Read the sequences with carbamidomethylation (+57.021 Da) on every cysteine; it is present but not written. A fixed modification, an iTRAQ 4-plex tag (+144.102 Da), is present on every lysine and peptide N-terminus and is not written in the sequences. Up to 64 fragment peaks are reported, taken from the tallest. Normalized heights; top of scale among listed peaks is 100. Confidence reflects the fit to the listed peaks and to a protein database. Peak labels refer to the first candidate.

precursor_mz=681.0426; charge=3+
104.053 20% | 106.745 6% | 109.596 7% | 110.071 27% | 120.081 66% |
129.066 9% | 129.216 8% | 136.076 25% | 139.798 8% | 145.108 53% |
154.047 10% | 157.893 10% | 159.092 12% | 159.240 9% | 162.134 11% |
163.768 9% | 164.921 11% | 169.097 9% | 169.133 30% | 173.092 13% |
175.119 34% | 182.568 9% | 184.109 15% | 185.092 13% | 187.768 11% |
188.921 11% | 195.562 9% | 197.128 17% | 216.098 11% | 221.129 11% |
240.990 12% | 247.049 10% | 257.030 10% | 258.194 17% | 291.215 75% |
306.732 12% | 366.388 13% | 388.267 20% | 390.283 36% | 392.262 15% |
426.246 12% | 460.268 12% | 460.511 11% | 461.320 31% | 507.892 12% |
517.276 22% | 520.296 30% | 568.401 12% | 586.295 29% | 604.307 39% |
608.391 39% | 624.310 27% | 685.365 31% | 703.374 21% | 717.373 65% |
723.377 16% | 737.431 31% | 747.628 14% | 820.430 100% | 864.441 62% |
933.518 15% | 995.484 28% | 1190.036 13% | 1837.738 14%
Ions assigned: 291.215 -> y1+ +K, 390.283 -> y2+ +V, 461.320 -> y3+ +A, 608.391 -> y4+ +F, 737.431 -> y5+ +E, 517.276 -> b4+, 604.307 -> b5+ +S, 703.374 -> b6+ +V, 586.295 -> b5-H2O+, 685.365 -> b6-H2O+, 120.081 -> F immonium, 145.108 -> intact tag
Sequence: GSEVSVTATTNLEFAVK
Posterior probability: 99%
Competing matches: none in contention
Elemental formula: C84[13C]6H149N21[15N]2O30; Calculated monoisotopic mass: 2040.0983 Da; Precursor mass error: +3.8 ppm; Share of listed intensity explained: 34%; Cleavages seen: 8 of 16; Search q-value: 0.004; Organism: Mus musculus; Neutral mass: 2040.106 Da

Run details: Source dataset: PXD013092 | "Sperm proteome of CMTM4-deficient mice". Sample: Mus musculus. Experimental condition: material: sperm; itraq mix: Cmtm4 knockout and wild type. Proteins were proteolysed with trypsin. Data acquired on Q Exactive.